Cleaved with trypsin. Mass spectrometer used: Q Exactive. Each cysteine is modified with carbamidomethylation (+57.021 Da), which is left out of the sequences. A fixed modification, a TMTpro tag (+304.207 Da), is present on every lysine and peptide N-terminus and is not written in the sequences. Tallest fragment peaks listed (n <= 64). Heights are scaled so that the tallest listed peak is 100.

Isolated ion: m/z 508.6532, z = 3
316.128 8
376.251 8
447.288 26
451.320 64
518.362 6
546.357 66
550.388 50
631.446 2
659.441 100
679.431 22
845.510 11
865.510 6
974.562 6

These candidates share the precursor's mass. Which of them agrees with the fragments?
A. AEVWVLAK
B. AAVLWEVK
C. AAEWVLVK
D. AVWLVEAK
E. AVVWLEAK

B, which is AAVLWEVK.

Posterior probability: 0.99
Ions assigned: 316.13 is internal WE, 376.25 is b1, 447.29 is b2, 451.32 is y1, 518.36 is a3, 546.36 is b3, 550.39 is y2, 631.45 is a4, 659.44 is b4, 679.43 is y3, 865.51 is y4, 974.56 is b6